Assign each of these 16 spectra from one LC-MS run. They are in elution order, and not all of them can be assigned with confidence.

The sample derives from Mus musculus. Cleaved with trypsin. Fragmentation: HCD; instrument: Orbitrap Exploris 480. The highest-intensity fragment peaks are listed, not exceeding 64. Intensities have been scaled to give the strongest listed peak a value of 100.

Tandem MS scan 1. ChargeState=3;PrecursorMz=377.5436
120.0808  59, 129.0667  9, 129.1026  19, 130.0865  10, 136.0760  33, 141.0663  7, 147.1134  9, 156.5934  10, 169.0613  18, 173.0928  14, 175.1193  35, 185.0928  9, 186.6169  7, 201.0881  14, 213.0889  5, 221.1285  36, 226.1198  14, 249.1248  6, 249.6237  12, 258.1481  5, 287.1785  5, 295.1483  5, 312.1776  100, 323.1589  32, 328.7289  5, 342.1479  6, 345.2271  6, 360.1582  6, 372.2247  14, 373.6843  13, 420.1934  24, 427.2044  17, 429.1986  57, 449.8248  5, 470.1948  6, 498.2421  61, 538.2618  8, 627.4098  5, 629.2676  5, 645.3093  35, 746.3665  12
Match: not identified

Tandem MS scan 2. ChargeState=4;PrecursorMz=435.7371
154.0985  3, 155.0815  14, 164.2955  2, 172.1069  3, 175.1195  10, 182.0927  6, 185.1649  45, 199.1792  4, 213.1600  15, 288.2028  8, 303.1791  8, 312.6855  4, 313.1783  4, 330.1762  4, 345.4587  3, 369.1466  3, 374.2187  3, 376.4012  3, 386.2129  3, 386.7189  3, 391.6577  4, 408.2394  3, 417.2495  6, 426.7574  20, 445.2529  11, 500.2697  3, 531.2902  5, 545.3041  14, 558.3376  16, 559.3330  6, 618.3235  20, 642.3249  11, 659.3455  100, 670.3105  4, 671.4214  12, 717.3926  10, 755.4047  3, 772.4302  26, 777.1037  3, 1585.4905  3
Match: not identified

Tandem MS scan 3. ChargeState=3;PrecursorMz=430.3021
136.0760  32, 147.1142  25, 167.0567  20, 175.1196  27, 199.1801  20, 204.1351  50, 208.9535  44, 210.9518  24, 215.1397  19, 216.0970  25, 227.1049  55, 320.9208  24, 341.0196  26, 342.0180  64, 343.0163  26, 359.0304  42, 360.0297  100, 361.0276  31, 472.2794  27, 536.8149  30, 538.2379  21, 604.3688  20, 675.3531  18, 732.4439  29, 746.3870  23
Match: none found

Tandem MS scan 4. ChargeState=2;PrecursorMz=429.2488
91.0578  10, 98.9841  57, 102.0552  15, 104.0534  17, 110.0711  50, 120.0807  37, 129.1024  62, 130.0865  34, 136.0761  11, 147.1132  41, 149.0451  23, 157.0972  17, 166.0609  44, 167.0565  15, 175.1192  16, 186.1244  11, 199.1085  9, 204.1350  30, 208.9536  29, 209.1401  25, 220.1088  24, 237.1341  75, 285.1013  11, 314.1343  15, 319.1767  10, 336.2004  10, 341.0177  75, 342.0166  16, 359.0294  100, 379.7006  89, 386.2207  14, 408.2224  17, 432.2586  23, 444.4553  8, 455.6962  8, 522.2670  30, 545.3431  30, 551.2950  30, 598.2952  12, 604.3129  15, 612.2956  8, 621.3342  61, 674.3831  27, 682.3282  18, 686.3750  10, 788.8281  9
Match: no confident match

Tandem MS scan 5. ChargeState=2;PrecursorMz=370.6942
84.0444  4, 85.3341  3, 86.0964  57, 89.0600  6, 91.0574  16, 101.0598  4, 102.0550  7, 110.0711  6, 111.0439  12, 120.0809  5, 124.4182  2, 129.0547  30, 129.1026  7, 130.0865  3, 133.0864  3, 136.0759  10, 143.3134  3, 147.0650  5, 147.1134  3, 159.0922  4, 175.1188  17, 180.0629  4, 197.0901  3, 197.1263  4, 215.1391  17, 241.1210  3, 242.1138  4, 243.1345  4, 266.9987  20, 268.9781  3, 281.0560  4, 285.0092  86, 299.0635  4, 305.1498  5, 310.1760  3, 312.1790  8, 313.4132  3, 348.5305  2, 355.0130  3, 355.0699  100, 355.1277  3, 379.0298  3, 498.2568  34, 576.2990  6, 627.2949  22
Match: unknown

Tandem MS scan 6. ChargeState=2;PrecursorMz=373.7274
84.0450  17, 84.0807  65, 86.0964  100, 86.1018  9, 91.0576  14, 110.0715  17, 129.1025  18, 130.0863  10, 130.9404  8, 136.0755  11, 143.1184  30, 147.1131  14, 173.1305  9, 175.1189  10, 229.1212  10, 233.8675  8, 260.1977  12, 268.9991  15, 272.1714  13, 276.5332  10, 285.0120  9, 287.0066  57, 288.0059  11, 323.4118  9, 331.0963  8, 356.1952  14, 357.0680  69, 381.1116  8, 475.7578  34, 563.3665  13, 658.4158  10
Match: unidentified

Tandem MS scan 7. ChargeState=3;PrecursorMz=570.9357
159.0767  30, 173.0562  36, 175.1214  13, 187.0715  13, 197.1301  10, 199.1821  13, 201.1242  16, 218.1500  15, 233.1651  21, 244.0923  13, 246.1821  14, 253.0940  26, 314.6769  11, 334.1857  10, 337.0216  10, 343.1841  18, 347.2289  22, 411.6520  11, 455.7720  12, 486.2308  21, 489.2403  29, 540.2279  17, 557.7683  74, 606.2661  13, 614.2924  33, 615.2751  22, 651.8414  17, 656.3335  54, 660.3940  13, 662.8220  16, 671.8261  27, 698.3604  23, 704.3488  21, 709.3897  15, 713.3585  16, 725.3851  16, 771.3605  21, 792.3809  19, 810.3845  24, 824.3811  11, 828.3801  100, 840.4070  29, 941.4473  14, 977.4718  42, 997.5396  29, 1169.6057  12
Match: no confident match

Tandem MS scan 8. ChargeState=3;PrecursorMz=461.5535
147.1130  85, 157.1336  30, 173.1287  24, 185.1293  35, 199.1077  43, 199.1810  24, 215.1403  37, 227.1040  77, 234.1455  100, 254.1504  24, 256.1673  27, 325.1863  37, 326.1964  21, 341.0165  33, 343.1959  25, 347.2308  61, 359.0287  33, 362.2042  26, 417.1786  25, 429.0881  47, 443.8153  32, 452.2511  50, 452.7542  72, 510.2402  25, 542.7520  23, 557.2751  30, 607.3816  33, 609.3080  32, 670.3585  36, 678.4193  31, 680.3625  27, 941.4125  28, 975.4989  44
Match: none found

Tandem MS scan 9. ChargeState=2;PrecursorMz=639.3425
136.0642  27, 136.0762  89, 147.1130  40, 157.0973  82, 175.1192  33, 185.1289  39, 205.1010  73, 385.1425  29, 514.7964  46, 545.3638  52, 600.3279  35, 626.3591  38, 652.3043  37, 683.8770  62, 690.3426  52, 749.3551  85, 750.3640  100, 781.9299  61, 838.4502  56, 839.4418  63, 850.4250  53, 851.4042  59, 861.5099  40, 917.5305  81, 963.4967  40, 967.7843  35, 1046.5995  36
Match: unassigned

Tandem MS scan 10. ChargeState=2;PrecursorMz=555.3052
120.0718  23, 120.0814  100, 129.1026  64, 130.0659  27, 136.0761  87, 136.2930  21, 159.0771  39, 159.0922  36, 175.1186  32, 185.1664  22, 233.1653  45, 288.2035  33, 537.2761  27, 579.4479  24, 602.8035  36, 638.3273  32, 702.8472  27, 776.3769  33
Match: no reliable match

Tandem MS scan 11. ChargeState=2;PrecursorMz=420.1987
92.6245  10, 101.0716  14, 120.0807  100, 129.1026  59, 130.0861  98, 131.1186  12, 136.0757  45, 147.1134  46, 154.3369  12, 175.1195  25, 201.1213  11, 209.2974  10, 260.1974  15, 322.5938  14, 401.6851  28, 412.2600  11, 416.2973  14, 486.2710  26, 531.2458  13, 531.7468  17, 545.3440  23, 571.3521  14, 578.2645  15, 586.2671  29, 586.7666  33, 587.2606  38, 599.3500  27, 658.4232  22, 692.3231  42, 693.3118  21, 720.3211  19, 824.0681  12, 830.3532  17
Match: not identified

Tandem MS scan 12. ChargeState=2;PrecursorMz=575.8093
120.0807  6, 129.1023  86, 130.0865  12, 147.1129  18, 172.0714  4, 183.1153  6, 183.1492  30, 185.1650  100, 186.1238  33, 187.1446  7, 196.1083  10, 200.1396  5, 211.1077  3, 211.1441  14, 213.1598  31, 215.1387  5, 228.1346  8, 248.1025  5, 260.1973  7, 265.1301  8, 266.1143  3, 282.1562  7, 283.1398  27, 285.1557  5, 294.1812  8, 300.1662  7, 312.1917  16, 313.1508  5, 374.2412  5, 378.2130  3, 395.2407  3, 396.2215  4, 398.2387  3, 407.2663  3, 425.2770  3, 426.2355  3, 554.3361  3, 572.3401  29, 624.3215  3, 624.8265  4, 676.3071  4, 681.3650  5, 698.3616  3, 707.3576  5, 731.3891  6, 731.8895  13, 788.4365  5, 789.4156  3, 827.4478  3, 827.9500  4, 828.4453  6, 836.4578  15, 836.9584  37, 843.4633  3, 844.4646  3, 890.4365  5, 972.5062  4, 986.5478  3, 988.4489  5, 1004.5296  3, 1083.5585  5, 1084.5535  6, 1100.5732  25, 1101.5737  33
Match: unknown
Several fragments fit a peptide of similar m/z: LVINGKPITIFQERDPTNIK (4+), giving y1 147.1129, b2 213.1598, y2 260.1973, y3 374.2412, y5 572.3401, y7 843.4633, y8 972.5062, y9 1100.5732

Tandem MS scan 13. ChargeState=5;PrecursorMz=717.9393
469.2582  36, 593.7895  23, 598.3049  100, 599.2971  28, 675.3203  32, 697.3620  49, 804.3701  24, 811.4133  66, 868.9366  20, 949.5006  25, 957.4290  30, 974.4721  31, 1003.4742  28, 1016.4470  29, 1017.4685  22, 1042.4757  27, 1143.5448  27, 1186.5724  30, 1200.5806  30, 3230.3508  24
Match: no confident match

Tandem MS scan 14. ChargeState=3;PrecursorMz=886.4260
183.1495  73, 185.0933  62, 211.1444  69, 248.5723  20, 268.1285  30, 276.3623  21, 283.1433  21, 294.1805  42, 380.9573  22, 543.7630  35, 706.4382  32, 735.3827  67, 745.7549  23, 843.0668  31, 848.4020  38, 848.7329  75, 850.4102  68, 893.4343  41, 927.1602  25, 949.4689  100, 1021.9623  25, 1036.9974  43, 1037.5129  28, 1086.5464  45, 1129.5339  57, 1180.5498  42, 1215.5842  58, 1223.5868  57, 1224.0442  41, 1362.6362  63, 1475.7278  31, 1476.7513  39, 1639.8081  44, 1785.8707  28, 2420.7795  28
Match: no reliable match

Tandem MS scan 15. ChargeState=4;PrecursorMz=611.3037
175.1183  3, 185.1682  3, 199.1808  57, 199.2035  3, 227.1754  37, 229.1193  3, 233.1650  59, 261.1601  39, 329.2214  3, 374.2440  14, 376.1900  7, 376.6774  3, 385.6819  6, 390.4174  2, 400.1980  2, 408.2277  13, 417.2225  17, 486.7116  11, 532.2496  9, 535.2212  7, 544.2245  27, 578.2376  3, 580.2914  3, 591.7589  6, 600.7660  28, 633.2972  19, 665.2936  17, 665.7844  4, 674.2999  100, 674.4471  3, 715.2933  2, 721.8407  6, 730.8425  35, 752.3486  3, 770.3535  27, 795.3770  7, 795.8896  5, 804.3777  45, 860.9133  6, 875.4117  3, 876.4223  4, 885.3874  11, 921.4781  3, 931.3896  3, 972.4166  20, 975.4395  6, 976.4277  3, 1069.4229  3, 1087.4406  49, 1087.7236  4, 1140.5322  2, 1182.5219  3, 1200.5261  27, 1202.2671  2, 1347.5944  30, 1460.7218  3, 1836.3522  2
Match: no peptide assigned
Several fragments fit a peptide of similar m/z: ILFIFIDSDHTDNQR (3+), giving y1 175.1183, b2 227.1754, b3 374.2440, y3 417.2225, y4 532.2496, y5 633.2972, y6 770.3535, y8 972.4166, y9 1087.4406, y10 1200.5261, y11 1347.5944

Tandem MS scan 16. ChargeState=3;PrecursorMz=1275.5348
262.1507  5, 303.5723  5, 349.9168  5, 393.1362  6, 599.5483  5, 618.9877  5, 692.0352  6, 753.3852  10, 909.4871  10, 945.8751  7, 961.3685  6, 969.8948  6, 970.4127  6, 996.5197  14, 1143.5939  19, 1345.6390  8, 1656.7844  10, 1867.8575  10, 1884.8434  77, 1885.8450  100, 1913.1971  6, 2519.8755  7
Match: none found